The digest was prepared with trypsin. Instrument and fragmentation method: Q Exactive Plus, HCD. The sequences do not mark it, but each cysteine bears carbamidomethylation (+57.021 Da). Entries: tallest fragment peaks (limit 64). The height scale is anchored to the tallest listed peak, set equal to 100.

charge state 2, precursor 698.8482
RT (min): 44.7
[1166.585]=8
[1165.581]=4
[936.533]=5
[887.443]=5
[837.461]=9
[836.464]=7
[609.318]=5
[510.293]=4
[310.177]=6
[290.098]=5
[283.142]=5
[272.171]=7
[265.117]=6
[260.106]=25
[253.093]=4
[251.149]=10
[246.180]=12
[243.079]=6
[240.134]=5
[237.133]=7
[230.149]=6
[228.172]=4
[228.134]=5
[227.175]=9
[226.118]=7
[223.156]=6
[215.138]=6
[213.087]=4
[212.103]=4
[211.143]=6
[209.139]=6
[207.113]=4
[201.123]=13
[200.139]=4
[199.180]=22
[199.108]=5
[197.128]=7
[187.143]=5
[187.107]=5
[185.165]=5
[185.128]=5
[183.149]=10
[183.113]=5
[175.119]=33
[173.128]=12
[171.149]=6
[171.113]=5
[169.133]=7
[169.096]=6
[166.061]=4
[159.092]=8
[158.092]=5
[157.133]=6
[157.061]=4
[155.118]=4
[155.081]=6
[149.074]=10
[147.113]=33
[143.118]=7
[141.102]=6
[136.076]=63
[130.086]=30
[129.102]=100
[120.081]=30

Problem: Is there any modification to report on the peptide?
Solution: No, none to report.

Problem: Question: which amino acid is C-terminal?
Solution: That is lysine (K).

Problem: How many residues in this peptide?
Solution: Length: 11 residues.

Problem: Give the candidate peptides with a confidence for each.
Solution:
#1 MQIHVYDTYVK, very high

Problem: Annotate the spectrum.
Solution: 129.102: y1-H2O; 136.076: imm Y; 147.113: y1; 130.086: y1-NH3; 260.106: b2; 246.180: y2; 243.079: b2-NH3; 887.443: y7; 609.318: b5; 228.172: y2-H2O; 510.293: y4

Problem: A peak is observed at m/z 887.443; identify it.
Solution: Peak m/z 887.443 -> y7: the last 7 residues (VYDTYVK), charge 1+.